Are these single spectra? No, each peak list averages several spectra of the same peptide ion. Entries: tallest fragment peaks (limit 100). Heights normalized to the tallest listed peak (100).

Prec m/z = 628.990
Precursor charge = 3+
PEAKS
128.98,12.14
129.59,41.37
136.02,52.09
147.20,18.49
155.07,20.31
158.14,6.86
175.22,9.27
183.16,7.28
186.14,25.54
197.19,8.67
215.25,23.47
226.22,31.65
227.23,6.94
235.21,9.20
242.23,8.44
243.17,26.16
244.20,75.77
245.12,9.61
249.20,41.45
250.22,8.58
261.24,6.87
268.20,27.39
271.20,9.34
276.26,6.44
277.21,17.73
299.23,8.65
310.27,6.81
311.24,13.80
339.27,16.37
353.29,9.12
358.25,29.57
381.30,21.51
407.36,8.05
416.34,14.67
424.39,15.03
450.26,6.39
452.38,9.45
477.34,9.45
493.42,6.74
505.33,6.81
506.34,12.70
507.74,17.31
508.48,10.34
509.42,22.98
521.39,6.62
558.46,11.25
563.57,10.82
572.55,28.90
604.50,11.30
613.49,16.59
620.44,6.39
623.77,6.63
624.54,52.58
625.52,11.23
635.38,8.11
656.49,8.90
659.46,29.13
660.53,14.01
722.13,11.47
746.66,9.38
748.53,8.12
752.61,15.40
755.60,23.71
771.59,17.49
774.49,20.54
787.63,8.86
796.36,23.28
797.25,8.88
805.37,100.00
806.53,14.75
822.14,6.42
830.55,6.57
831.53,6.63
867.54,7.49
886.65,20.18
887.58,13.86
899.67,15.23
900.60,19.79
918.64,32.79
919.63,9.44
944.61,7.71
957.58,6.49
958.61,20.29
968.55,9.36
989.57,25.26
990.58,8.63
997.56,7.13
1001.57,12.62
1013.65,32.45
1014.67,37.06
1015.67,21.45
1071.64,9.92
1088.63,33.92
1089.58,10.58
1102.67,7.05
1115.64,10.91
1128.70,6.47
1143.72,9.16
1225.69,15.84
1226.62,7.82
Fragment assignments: 805.37 -> y14²⁺, 136.02 -> imm. Y, 249.20 -> a2, 1088.63 -> y9, 358.25 -> b3-H2O, 755.60 -> y13²⁺, 774.49 -> y6, 886.65 -> y15²⁺, 277.21 -> b2, 613.49 -> y10²⁺ or b11²⁺, 1225.69 -> y10 or b11, 416.34 -> y3, 1001.57 -> y8, 604.50 -> b11-H2O²⁺ or y10-H2O²⁺, 1089.58 -> y9 M+1, 271.20 -> y2-NH3, 175.22 -> y1, 158.14 -> y1-NH3
Top hit: LYVGNLHSNINEDQLR
Posterior probability: 99%
Lower-ranked matches: none in contention
Elemental formula: C81H129N25O27
Monoisotopic mass: 1883.9490 Da
Bond coverage: 8 of 15
Stretches of unproven order: G4-H7, N9-I10, N11-D13, Q14-L15

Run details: Sampled organism(s): Zea mays. Acquired with HCD fragmentation. Fragment masses are of low resolution, good to about 0.5 m/z.